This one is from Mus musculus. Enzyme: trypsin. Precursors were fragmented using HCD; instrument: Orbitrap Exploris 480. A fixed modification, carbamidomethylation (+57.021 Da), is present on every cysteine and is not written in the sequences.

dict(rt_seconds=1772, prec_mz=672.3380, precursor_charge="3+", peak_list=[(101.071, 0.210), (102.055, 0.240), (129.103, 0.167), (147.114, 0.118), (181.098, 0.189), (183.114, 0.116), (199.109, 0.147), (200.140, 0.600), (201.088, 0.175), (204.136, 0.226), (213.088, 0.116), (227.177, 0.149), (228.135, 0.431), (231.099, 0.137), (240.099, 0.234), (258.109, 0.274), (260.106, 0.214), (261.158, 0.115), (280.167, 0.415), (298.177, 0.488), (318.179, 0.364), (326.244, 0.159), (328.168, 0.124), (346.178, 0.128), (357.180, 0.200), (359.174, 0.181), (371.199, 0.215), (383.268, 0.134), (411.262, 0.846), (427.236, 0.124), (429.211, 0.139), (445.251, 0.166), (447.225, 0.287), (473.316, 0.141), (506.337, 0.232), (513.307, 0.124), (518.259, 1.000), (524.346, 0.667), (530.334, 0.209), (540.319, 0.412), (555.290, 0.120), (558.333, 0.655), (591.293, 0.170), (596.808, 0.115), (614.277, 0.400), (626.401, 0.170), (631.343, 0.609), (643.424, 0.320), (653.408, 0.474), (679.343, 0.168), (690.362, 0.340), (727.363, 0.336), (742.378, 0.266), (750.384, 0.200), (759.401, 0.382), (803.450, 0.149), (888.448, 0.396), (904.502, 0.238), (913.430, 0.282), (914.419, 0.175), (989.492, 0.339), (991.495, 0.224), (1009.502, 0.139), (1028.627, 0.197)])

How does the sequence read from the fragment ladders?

In neutral form, the 3+ precursor at m/z 672.3380 has a mass of 2013.992 Da.

y ions in order from the C-terminus, measured from water plus a proton (19.018):
y1 147.114: +128.096 = K
y2 204.136: +57.022 = G
y3 318.179: +114.043 = N
y4 447.225: +129.046 = E
y5 518.259: +71.034 = A
y6 631.343: +113.084 = L/I
y7 759.401: +128.058 = Q
y8 888.448: +129.047 = E
y9 989.492: +101.044 = T
Step from the last y ion to MH+: 1025.51 = unidentified residues

b ladder (N-terminus first), start = proton (1.007):
b2 228.135: +227.128 = a gap that fits A + R, or L/I + N, or Q + V (order open)
b3 357.180: +129.045 = E
b5 614.277: +257.097 = a gap that fits A + W, or C(+57.02) + P, or E + Q (order open)
b6 727.363: +113.086 = L/I
b 913.430: +186.067 = a gap that fits W, or A + D, or E + G (order open)

Across the two ladders, b 913.430 to the complement of y 989.492: 113.08 = L/I

Combined: [227.128]E[257.097]L[186.067]LTEQLAENGK. These steps give only the mass of each gap. Each L may be isoleucine.

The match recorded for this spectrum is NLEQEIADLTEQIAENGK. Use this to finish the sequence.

Gap 227.128 -> NL (227.127)
Gap 257.097 -> QE (257.101)
Gap 186.067 -> AD (186.064)
Whole peptide: calculated 2013.985 Da, measured 2013.992.

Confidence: 99%
Fragment matches: 101.07 = imm. Q | 102.06 = imm. E | 129.10 = y1-H2O+ | 147.11 = y1+ | 200.14 = a2+ | 204.14 = y2+ | 228.14 = b2+ | 318.18 = y3+ | 357.18 = b3+ | 371.20 = y7-H2O++ | 429.21 = y4-H2O+ | 447.23 = y4+ | 518.26 = y5+ | 614.28 = b5+ | 631.34 = y6+ | 727.36 = b6+ | 742.38 = y7-NH3+ | 759.40 = y7+ | 888.45 = y8+ | 913.43 = b8+ | 989.49 = y9+